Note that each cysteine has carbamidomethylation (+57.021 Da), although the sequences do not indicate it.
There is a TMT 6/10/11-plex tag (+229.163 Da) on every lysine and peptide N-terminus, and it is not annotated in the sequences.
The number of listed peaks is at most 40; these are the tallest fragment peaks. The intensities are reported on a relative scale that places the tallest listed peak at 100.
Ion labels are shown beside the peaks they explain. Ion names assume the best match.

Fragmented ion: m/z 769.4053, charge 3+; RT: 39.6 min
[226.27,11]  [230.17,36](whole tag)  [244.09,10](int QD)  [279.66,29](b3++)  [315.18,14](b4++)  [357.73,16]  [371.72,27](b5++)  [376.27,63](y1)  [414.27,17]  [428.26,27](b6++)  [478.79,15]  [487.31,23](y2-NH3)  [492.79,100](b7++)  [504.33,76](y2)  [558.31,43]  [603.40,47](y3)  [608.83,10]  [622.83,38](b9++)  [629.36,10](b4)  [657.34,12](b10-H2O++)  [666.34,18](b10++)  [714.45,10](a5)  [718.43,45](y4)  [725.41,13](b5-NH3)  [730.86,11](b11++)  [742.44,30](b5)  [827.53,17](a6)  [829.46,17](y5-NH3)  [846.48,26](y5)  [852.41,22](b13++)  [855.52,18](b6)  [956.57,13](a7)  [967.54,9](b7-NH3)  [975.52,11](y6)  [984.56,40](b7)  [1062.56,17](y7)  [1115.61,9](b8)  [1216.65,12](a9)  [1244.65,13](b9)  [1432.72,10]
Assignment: RGDALIEMESEQDVQK
Est. probability: 99%
Lower-ranked matches: none found
PTMs: only the fixed ones
Error: -2.1 ppm
Share of listed intensity explained: 88%
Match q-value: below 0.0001
Protein match: G-rich sequence factor 1 (GRSF1, Q12849)
Position in protein: 193-208
Order taken from the database: R1-D3

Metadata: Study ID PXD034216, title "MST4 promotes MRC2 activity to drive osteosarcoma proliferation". Sample: Homo sapiens. The sample: strain: SaOS-2; material: osteosarcoma cells; tmt mix: MST4 overexpression and empty vector control, three replicates each. Peptides were produced with trypsin as the protease. MS instrument: Orbitrap Fusion | fragmentation: HCD.